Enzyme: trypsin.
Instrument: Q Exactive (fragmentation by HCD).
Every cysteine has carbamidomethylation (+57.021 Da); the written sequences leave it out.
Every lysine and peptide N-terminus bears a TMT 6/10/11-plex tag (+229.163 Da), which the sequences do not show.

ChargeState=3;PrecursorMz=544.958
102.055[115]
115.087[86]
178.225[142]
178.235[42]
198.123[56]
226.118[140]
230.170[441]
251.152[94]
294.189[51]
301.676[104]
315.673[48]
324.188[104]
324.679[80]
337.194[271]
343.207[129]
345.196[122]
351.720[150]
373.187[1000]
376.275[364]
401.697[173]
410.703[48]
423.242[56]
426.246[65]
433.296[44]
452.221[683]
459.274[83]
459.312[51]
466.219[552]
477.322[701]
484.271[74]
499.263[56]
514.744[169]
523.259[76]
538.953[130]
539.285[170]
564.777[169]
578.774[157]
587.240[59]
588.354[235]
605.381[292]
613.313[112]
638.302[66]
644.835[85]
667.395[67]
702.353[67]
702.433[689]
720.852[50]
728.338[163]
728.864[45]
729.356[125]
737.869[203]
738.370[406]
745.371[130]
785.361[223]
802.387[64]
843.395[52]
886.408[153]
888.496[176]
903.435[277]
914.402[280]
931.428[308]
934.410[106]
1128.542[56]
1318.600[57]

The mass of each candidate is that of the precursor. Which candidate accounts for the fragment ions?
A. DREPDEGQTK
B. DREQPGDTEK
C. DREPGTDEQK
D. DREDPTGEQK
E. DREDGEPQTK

Candidate E.

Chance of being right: 99%
Explained peaks: 102.055 (immonium E), 198.123 (internal PQ-28), 226.118 (internal PQ), 230.170 (cleaved tag), 251.152 (b2^2), 294.189 (y3-18^2), 315.673 (b3^2), 343.207 (y4-17^2), 345.196 (b1), 351.720 (y4^2), 373.187 (b4^2), 376.275 (y1), 401.697 (b5^2), 459.312 (y2-18), 466.219 (b6^2), 477.322 (y2), 484.271 (b2-17), 514.744 (b7^2), 538.953 (parent-18^3), 539.285 (parent-17^3), 578.774 (b8^2), 588.354 (y3-17), 605.381 (y3), 613.313 (b3-17), 644.835 (y9^2), 702.433 (y4), 728.338 (b4-17), 745.371 (b4), 785.361 (b5-17), 802.387 (b5), 888.496 (y6), 903.435 (a6), 914.402 (b6-17), 931.428 (b6)